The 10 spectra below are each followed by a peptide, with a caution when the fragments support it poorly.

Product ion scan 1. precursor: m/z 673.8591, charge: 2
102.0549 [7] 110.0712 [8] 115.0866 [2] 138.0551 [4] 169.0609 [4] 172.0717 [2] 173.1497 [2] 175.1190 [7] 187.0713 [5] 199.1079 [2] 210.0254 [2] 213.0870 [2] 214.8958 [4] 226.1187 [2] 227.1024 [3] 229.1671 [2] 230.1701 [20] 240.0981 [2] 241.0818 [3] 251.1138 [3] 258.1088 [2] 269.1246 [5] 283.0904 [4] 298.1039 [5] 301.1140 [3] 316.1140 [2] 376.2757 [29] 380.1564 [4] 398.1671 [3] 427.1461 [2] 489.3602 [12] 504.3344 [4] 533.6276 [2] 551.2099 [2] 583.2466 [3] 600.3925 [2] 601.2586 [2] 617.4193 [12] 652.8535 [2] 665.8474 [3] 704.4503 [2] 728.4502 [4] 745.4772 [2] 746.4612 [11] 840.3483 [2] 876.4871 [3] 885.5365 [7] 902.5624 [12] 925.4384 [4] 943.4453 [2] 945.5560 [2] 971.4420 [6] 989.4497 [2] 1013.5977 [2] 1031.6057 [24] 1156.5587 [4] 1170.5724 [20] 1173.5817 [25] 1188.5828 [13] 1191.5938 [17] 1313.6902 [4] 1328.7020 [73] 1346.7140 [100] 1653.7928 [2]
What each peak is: y1 +K[+229.1629] at 376.28 | y2 +Q at 504.33 | y3 +L at 617.42 | y4 +Q at 745.48 | y6 +AE at 945.56 | b2 +NG at 172.07 | b3 +E at 301.11 | b9 at 971.44 | y3-NH3 at 600.39 | y4-NH3 at 728.45 | a9 at 943.45 | precursor at 1346.71 | immonium E at 102.05 | intact tag at 230.17
Peptide call: NGETAEQLQK[+229.1629], 90%
Calculated monoisotopic mass: 1345.7040 Da | Precursor neutral mass: 1345.704 Da

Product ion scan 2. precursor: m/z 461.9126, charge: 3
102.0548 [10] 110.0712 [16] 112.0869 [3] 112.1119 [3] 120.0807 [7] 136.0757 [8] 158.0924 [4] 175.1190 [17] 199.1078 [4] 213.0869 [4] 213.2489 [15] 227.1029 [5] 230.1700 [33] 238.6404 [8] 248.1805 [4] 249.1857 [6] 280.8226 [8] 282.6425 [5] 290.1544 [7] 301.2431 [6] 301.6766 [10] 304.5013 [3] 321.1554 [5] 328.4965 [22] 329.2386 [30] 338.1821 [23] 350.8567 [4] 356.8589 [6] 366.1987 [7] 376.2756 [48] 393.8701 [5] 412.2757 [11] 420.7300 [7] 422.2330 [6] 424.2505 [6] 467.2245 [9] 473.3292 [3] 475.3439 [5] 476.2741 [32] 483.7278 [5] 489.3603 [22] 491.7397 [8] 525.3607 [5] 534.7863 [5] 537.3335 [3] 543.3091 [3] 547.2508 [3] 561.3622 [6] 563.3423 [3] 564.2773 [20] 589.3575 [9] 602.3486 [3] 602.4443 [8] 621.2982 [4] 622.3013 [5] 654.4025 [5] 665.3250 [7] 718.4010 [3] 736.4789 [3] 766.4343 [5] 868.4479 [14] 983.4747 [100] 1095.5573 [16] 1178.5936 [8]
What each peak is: y1 +R at 175.12 | y2 +Y at 338.18 | y3 +E at 467.22 | y4 +P at 564.28 | y4++ at 282.64 | y5 +T at 665.33 | b1 +[+229.1629]-V at 329.24 | b2 +M[+15.9949] at 476.27 | b3 +L at 589.36 | b4 +E at 718.40 | y1-NH3 at 158.09 | y2-NH3 at 321.16 | y4-NH3 at 547.25 | b2-CH4SO at 412.28 | b3-CH4SO at 525.36 | b4-CH4SO at 654.40 | a1 at 301.24 | a3 at 561.36 | immonium E at 102.05 | immonium R-NH3 at 112.09 | immonium Y at 136.08 | intact tag at 230.17
Peptide call: [+229.1629]-VM[+15.9949]LETPEYR isolated at M+1, 99%
Calculated monoisotopic mass: 1381.7114 Da | Precursor neutral mass: 1382.716 Da (M+1 peak)

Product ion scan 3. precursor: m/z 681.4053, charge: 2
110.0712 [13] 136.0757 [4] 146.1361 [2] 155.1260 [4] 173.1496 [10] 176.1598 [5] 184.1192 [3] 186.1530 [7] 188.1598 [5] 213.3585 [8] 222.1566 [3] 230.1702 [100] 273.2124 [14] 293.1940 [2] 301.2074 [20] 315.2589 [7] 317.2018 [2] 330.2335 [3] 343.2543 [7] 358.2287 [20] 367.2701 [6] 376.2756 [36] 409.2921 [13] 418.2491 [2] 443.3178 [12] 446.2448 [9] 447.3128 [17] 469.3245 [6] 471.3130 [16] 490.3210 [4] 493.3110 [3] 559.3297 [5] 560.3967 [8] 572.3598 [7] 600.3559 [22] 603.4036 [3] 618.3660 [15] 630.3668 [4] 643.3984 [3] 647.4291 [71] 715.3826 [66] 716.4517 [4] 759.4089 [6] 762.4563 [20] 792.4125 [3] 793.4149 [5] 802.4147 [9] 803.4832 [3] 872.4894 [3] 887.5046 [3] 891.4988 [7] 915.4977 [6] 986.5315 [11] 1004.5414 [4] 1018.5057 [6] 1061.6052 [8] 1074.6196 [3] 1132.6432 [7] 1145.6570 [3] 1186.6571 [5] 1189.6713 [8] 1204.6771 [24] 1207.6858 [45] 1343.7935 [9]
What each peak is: y1 +K[+229.1629] at 376.28 | y2 +N at 490.32 | y3 +L at 603.40 | b1 +[+229.1629]-S at 317.20 | b2 +Q[+0.9840] at 446.24 | b4 +AL at 630.37 | b5 +E at 759.41 | b6 +L at 872.49 | b7 +N at 986.53 | a2 at 418.25 | intact tag at 230.17
Peptide call: [+229.1629]-SQ[+0.9840]ALELNK[+229.1629], 60%; or [+229.1629]-SQ[+0.9840]LAELNK[+229.1629], 15%; or [+229.1629]-QLTEDVAK[+229.1629], 5%; or another sequence or form, 20%
Precursor neutral mass: 1360.796 Da

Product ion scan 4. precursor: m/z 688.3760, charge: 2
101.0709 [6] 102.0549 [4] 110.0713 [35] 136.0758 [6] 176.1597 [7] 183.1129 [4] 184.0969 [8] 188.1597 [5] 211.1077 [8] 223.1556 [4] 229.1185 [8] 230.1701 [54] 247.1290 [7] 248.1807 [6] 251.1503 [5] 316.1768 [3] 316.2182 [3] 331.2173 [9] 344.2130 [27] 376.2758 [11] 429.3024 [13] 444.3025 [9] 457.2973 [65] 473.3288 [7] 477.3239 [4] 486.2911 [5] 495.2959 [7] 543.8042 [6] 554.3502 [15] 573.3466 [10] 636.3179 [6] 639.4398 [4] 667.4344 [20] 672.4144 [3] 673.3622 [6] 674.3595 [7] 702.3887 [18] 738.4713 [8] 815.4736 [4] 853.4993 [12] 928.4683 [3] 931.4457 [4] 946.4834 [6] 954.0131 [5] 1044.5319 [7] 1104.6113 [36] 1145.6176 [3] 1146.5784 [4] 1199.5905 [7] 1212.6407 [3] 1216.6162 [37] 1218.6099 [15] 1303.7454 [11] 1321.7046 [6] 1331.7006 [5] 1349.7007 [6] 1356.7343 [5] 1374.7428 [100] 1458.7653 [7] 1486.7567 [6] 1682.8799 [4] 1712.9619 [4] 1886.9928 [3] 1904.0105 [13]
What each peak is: -
Peptide call: unknown
Precursor neutral mass: 1374.737 Da

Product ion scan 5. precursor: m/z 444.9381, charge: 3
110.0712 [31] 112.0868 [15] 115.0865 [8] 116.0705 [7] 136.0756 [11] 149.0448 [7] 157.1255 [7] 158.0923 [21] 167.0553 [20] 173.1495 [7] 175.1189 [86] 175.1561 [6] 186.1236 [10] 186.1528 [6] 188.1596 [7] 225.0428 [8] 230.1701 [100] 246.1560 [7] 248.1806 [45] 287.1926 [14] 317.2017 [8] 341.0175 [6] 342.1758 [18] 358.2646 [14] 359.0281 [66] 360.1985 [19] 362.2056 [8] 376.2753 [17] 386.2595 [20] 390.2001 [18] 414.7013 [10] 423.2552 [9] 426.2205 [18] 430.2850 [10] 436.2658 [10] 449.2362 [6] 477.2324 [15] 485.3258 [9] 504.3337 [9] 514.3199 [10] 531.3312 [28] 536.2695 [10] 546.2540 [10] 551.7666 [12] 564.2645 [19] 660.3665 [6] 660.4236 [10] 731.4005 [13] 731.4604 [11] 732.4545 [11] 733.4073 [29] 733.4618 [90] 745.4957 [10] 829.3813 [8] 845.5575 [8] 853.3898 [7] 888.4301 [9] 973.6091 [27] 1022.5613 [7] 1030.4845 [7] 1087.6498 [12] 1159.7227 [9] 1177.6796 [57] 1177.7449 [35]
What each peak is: y1 +R at 175.12 | y2 +A at 246.16 | y3 +N at 360.20 | b2++ +K[+229.1629]K[+229.1629] at 358.26 | b4 +EE at 973.61 | b5 +N at 1087.65 | y1-NH3 at 158.09 | immonium R-NH3 at 112.09 | intact tag at 230.17
Peptide call: K[+229.1629]K[+229.1629]EENAR, 25%; or [+229.1629]-KK[+229.1629]EENAR, 20%; or another sequence or form, 55%
Precursor neutral mass: 1331.792 Da

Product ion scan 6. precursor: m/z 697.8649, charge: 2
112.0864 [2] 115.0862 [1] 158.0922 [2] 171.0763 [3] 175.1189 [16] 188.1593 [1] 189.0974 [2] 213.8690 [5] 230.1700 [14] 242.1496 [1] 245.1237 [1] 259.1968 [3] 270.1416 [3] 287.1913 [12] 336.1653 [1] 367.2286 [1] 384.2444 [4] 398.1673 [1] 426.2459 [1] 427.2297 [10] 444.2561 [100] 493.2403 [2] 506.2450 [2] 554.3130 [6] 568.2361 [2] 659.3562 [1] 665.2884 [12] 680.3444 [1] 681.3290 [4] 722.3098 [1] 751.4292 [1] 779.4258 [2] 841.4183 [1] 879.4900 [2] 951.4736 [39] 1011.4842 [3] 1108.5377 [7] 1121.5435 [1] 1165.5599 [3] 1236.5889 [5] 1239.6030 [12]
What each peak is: y1 +R at 175.12 | y4 +P[+15.9949]GV at 444.26 | y8 at 841.42 | y10 +P[+15.9949]G at 1011.48 | y10++ at 506.25 | y11 +P at 1108.54 | b1 +[+229.1629]-G at 287.19 | b2 +P at 384.24 | b4 +P[+15.9949]G at 554.31 | b6 +PQ at 779.43 | b8 +GD at 951.47 | b10 +P[+15.9949]G at 1121.54 | y1-NH3 at 158.09 | y4-H2O at 426.25 | y4-NH3 at 427.23 | a1 at 259.20 | a6 at 751.43 | int P[+15.9949]G at 171.08 | int PQGD at 398.17 | int PP[+15.9949]GPQ at 493.24 | int P[+15.9949]GPQGD at 568.24 | immonium R-NH3 at 112.09 | intact tag at 230.17
Peptide call: [+229.1629]-GPP[+15.9949]GPQGDP[+15.9949]GVR, 75%; or another sequence or form, 25%
Precursor neutral mass: 1393.715 Da

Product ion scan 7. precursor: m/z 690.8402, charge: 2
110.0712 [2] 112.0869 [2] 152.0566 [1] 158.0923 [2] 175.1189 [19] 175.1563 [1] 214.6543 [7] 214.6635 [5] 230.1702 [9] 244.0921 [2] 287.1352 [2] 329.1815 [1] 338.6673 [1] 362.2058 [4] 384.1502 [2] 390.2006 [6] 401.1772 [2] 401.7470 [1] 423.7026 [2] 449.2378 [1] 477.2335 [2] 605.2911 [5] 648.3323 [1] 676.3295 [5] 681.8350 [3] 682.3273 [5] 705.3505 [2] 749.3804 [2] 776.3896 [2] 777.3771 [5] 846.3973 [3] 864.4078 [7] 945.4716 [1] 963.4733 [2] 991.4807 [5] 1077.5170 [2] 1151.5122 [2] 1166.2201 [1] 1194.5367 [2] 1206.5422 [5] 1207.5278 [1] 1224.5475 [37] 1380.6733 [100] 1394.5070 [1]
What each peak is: y1 +R at 175.12 | y6 at 705.35 | y7 +A at 776.39 | y9 +SQ at 991.48 | b1 +[+229.1629]-C[+57.0215] at 390.20 | b2 +S at 477.23 | b3 +Q at 605.29 | b4 +A at 676.33 | b5 +T at 777.38 | b6 +S at 864.41 | b7 +V at 963.47 | b8 +N at 1077.52 | y1-NH3 at 158.09 | y2-NH3 at 287.14 | y3-NH3 at 401.18 | b6-H2O at 846.40 | b7-H2O at 945.47 | a1 at 362.21 | a2 at 449.24 | a4 at 648.33 | a5 at 749.38 | precursor-H2O++ at 681.84 | precursor-NH3++ at 682.33 | precursor at 1380.67 | immonium R-NH3 at 112.09 | intact tag at 230.17
Peptide call: [+229.1629]-C[+57.0215]SQATSVNER, 99%
Calculated monoisotopic mass: 1379.6666 Da | Precursor neutral mass: 1379.666 Da | Cleavage: one end was not made by the enzyme

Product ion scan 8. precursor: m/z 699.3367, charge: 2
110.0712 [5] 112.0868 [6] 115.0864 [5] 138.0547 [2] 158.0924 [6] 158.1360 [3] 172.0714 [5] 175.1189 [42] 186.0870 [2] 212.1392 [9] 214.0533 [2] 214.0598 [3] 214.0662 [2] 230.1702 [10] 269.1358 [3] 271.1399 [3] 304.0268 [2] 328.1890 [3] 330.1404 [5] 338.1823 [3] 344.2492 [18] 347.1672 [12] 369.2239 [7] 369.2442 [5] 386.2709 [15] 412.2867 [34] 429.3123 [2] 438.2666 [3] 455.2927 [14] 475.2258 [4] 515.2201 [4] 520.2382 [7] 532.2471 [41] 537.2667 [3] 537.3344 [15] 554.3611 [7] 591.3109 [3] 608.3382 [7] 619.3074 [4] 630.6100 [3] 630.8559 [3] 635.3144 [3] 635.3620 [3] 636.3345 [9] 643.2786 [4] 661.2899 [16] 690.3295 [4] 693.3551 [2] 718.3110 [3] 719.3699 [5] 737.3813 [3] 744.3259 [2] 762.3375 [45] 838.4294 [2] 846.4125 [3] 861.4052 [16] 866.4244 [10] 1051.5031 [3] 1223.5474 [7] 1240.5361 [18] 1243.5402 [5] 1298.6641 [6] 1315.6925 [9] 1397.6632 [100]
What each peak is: y1 +R at 175.12 | y3 +GD at 347.17 | y4 +Q at 475.23 | y5 +G at 532.25 | y6 +E at 661.29 | y7 +T at 762.34 | y8 +V at 861.41 | b1 +[+229.1629]-R at 386.27 | b2 +C[+47.9847] at 537.27 | b3 +V at 636.33 | b4 +T at 737.38 | b5 +E at 866.42 | b7 +GQ at 1051.50 | b9 +GD at 1223.55 | y1-NH3 at 158.09 | y3-NH3 at 330.14 | y5-NH3 at 515.22 | y6-H2O at 643.28 | y7-H2O at 744.33 | b2-NH3 at 520.24 | b3-NH3 at 619.31 | b4-H2O at 719.37 | a3 at 608.34 | a5 at 838.43 | precursor-H2O++ at 690.33 | precursor at 1397.66 | int GQ at 186.09 | immonium R-NH3 at 112.09 | intact tag at 230.17
Peptide call: [+229.1629]-RC[+47.9847]VTEGQGDR, 90%
Calculated monoisotopic mass: 1396.6568 Da | Precursor neutral mass: 1396.659 Da

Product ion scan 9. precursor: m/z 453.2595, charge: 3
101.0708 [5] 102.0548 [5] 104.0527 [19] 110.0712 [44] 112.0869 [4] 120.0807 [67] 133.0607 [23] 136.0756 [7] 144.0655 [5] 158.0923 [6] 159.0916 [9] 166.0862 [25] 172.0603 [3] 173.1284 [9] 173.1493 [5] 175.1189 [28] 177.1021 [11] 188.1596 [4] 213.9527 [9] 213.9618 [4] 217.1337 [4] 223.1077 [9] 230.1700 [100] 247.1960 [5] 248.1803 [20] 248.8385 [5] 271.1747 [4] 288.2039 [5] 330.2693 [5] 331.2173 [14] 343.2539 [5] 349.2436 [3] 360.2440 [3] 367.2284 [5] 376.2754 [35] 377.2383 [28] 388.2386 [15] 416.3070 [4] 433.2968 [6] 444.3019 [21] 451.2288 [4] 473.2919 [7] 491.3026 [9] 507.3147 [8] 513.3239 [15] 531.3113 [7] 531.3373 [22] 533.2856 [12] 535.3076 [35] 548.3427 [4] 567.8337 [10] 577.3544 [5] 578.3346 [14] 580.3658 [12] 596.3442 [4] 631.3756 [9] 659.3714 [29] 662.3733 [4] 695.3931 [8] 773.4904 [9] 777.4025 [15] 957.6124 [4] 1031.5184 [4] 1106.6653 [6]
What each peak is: y1 +F at 166.09 | y2 +G at 223.11 | y3 +K[+229.1629] at 580.37 | y4 +D at 695.39 | b1 +[+229.1629]-T at 331.22 | b2 +L at 444.30 | b3 +S at 531.34 | b4 +M at 662.37 | b5 +D at 777.40 | b6++ +K[+229.1629] at 567.83 | b7++ +G at 596.34 | b3-H2O at 513.32 | a2 at 416.31 | immonium M at 104.05 | immonium F at 120.08 | intact tag at 230.17
Peptide call: [+229.1629]-TLSMDK[+229.1629]GF isolated at M+1, 99%
Calculated monoisotopic mass: 1355.7525 Da | Precursor neutral mass: 1356.757 Da (M+1 peak)

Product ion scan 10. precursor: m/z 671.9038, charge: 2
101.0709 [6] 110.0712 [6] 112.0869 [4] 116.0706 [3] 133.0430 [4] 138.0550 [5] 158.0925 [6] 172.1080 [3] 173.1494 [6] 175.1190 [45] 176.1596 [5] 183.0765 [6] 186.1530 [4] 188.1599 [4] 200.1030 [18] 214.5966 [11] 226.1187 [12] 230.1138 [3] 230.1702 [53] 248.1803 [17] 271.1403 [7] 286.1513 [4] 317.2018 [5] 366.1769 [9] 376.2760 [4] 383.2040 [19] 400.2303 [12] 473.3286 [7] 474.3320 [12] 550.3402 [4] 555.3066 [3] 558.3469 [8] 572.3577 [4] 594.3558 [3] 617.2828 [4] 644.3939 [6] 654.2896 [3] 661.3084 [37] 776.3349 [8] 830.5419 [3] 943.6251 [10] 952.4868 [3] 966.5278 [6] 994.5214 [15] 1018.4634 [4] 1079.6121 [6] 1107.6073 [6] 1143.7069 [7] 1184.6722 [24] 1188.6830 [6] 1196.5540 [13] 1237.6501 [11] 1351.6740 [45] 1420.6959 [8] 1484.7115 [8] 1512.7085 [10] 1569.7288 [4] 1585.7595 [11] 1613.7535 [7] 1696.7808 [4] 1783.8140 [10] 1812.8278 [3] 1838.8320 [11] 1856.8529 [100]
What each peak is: y1 +R at 175.12 | y5 at 830.54 | y6 +L at 943.63 | y8 +AE at 1143.71 | y8++ at 572.36 | b2 +AQ at 200.10 | b3 +A at 271.14 | y1-NH3 at 158.09 | b2-NH3 at 183.08 | a2 at 172.11 | immonium Q at 101.07 | immonium R-NH3 at 112.09 | intact tag at 230.17
Peptide call: AQAELNALK[+229.1629]R, 99%
Calculated monoisotopic mass: 1341.7931 Da | Precursor neutral mass: 1341.793 Da

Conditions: The sample material stems from Homo sapiens. Proteins were cut into peptides with trypsin. Spectrometer: Q Exactive HF-X. Charge deconvolution was applied to those fragments whose charge was readable.